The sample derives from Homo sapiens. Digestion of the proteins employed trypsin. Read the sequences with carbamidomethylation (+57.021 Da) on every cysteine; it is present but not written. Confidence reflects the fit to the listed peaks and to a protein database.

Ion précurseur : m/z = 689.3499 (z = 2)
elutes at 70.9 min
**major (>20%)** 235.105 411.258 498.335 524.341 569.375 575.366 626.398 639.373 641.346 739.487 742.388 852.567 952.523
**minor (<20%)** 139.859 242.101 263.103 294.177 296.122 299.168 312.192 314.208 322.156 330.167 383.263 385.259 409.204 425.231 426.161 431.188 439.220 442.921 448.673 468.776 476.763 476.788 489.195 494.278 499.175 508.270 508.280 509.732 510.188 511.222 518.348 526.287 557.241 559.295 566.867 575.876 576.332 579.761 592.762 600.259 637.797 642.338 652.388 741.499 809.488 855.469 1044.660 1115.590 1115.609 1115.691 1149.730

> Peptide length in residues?
The peptide is 11 residues long.

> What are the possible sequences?
1. DFYPLTFFTAR 99%

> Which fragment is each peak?
494.278 y4 | 641.346 y5 | 742.388 y6 | 855.469 y7 | 952.523 y8 | 476.763 y8^2+ | 1115.590 y9 | 263.103 b2 | 426.161 b3 | 235.105 a2 | 312.192 internal PLT
Probable second peptide in the scan: IDPTVLLGALPLR, 2+, precursor 689.43. Ions: 385.259 y3 | 526.287 b5 | 569.375 y5 | 626.398 y6 | 639.373 b6 | 739.487 y7 | 852.567 y8 | 1149.730 y11